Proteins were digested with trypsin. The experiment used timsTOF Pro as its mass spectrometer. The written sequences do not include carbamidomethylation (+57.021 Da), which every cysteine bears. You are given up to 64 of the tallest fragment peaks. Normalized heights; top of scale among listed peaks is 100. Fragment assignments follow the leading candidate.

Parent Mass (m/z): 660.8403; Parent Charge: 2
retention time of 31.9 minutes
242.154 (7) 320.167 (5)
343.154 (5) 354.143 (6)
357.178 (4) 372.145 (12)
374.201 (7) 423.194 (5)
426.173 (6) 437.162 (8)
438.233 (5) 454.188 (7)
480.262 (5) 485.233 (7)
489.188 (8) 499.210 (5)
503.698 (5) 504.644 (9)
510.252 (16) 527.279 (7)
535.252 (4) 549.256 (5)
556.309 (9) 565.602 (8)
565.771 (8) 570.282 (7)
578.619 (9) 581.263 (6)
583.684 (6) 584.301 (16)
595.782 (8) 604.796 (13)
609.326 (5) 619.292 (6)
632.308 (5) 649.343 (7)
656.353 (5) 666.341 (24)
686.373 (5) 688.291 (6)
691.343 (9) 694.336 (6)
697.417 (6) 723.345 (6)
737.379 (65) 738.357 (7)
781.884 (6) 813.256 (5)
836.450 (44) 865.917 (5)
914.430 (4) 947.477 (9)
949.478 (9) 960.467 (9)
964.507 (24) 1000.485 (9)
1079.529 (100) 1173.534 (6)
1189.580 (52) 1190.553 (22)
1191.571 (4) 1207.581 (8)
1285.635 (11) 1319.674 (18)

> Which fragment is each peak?
b3	357.178
b4	485.233
y4	510.252
a5	556.309
b5	584.301
y11-NH3^2	595.782
y5	609.326
y6	666.341
y7	737.379
y8	836.450
y9-NH3	947.477
y9	964.507
y10	1079.529
y11-H2O	1189.580
y11-NH3	1190.553
y11	1207.581

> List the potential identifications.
{"IQDQVAGVYAEK": 0.99}

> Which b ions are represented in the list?
b3, b4 and b5.

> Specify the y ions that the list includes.
y4, y5, y6, y7, y8, y9, y10 and y11.

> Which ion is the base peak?
For m/z 1079.529, the assignment is y10: the last 10 residues (DQVAGVYAEK), charge 1+.

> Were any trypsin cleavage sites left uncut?
It has none.